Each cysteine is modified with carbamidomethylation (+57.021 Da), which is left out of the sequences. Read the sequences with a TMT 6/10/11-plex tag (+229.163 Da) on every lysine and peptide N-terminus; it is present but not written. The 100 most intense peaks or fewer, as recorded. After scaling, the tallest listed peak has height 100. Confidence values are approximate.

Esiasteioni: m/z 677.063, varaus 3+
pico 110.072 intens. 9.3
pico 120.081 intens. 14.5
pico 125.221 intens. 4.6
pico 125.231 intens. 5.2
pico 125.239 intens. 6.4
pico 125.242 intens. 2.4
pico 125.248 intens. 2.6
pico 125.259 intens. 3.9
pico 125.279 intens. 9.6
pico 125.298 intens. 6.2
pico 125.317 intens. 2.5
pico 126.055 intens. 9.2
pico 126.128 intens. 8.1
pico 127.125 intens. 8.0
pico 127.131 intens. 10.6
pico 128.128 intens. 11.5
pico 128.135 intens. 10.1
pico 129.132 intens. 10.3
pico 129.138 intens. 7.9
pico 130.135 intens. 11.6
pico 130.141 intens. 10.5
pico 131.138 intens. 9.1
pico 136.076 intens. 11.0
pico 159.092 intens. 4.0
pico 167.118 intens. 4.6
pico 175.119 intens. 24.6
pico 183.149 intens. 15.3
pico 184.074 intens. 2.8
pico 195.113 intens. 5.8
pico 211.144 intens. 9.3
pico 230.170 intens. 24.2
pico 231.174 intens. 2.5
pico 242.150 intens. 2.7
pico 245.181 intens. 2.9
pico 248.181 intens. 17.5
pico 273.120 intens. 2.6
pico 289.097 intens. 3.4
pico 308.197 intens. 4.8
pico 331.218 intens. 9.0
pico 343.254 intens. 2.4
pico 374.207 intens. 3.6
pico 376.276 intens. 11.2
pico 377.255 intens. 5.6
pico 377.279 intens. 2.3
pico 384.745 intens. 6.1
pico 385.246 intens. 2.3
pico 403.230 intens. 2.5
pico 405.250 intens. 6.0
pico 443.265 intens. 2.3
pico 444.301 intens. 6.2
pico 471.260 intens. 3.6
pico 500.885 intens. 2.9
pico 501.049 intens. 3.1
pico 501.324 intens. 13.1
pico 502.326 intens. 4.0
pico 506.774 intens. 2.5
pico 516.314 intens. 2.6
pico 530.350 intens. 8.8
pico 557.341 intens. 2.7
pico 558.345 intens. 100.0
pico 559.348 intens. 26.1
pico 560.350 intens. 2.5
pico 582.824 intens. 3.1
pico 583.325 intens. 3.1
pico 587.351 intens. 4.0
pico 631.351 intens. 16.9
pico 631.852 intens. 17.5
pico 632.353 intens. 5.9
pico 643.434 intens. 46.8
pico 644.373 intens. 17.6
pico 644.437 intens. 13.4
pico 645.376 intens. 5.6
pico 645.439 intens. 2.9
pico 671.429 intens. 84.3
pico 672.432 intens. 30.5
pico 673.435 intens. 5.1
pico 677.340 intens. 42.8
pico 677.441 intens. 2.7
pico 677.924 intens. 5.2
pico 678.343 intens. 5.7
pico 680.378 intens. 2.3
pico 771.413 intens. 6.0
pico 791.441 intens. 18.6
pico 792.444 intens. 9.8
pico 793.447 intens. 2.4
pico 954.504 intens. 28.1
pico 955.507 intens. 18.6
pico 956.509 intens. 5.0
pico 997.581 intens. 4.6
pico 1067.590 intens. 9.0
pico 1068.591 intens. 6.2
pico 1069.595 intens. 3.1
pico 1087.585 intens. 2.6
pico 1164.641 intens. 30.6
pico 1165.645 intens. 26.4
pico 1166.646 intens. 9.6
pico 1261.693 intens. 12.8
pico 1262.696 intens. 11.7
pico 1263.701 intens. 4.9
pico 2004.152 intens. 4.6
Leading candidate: TLGGIPPPIYFGALIDR (near certain, 99%)
Mods: only the fixed ones
Theoretical neutral mass: 2028.1611 Da
Explained intensity: 80%
Backbone bonds with an ion: 15 of 16
Neutral mass: 2028.167 Da
Fragment matches: 175.119 y1+ | 403.230 y3+ | 516.314 y4+ | 587.351 y5+ | 644.373 y6+ | 791.441 y7+ | 954.504 y8+ | 1067.590 y9+ | 1164.641 y10+ | 582.824 y10++ | 1261.693 y11+ | 631.351 y11++ | 331.218 b1+ | 444.301 b2+ | 501.324 b3+ | 558.345 b4+ | 671.429 b5+ | 273.120 y2-NH3+ | 530.350 a4+ | 643.434 a5+ | 167.118 internal-PP-CO | 183.149 internal-IP-CO | 195.113 internal-PP | 211.144 internal-IP | 242.150 internal-GAL | 308.197 internal-IPP | 374.207 internal-PIY | 405.250 internal-IPPP | 471.260 internal-PPIY | 120.081 imm(F) | 136.076 imm(Y) | 230.170 cleaved tag | 126.128 reporter | 127.125 reporter | 127.131 reporter | 128.128 reporter | 128.135 reporter | 129.132 reporter | 129.138 reporter | 130.135 reporter | 130.141 reporter | 131.138 reporter | 231.174 cleaved tag isotope | 502.326 b3+ isotope | 559.348 b4+ isotope | 560.350 b4+ 2nd isotope | 583.325 y10++ isotope | 631.852 y11++ isotope | 632.353 y11++ 2nd isotope | 644.437 a5+ isotope | 645.376 y6+ isotope | 645.439 a5+ 2nd isotope | 672.432 b5+ isotope | 673.435 b5+ 2nd isotope | 792.444 y7+ isotope | 793.447 y7+ 2nd isotope | 955.507 y8+ isotope | 956.509 y8+ 2nd isotope | 1068.591 y9+ isotope | 1069.595 y9+ 2nd isotope | 1165.645 y10+ isotope | 1166.646 y10+ 2nd isotope | 1262.696 y11+ isotope | 1263.701 y11+ 2nd isotope

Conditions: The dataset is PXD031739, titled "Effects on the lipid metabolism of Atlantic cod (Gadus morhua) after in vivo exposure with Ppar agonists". The sample comes from Gadus morhua. Liver lysed in urea, trypsin digested, TMT 10-plex labelled, high-pH reversed-phase fractionated into 8 fractions, 2-hour nano-LC gradient, Q Exactive HF. The sample: material: liver. The peptides result from digestion with trypsin. Fragmentation by HCD.